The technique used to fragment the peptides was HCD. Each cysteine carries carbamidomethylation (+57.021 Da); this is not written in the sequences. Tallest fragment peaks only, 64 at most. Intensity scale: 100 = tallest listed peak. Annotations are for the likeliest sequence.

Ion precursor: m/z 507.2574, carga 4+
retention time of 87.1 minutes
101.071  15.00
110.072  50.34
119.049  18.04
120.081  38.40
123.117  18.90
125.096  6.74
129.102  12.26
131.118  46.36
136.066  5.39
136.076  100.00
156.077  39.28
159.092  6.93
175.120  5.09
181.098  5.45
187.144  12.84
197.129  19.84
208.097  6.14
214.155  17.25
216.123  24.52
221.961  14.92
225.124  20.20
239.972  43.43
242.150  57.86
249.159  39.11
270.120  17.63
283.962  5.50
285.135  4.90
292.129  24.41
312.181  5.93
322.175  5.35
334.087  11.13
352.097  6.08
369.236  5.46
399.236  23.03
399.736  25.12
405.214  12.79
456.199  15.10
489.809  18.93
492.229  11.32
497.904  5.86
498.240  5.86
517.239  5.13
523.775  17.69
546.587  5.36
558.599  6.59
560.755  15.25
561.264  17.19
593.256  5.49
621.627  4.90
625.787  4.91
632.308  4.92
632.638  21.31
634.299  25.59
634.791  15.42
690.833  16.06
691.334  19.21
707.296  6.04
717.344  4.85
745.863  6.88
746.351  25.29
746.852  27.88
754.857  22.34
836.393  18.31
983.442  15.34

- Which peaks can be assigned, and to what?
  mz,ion
156.077,y1 +H
270.120,y2 +N
456.199,y3 +W
593.256,y4 +H
707.296,y5 +N
983.442,y7 +YL
492.229,y7++
560.755,y8++ +H
634.299,y9++ +F
690.833,y10++ +L
754.857,y11++ +Q
836.393,y12++ +Y
242.150,b2 +LQ
625.787,y9-NH3++
746.351,y11-NH3++
225.124,b2-NH3
214.155,a2
285.135,FH internal
292.129,YQ internal
405.214,QLY internal
101.071,Q immonium
110.072,H immonium
120.081,F immonium
136.076,Y immonium
159.092,W immonium
691.334,y10++ isotope
746.852,y11-NH3++ isotope

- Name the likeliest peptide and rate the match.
  1. LQLYQLFHYLNHWNH: 99%